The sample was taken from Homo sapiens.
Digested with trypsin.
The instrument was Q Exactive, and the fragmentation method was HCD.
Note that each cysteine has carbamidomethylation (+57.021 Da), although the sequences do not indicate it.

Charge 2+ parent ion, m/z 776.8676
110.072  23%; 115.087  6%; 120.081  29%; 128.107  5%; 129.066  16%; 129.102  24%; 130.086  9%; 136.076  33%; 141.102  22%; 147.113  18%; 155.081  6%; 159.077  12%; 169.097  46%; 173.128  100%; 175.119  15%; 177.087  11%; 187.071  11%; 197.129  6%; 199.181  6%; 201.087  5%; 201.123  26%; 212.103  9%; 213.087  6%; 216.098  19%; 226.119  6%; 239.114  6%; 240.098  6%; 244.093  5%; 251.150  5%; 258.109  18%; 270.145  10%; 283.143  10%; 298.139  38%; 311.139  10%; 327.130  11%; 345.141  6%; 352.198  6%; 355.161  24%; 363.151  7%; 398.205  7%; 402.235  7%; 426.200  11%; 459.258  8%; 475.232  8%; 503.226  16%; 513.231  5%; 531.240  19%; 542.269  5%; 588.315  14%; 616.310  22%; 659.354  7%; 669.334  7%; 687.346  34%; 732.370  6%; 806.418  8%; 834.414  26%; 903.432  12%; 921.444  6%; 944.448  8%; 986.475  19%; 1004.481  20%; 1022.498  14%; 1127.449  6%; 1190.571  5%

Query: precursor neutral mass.
1551.721 Da. Working: subtract the proton mass 1.00728 from the m/z, then multiply by 2.

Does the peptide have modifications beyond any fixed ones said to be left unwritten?
No, there is none to report.

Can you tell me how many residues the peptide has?
A total of 15 residues.

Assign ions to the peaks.
177.09  y2 +AS
363.15  y4 +EG
531.24  y6 +PA
503.23  b4
616.31  b5 +L
687.35  b6 +A
834.41  b7 +F
921.44  b8 +S
1022.50  b9 +T
1190.57  b11 +PA
159.08  y2-H2O
216.10  y3-H2O
345.14  y4-H2O
513.23  y6-H2O
669.33  b6-H2O
903.43  b8-H2O
1004.48  b9-H2O
475.23  a4
588.32  a5
659.35  a6
806.42  a7
240.10  int AEG-H2O
258.11  int AEG
270.15  int TPA
298.14  int PAE
352.20  int THL
355.16  int PAEG
426.20  int PAEGA
110.07  H immonium
120.08  F immonium
136.08  Y immonium

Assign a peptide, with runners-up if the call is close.
YTTHLAFSTPAEGAS - 99%

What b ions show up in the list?
b4, b5, b6, b7, b8, b9 and b11.

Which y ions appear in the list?
y2, y4 and y6.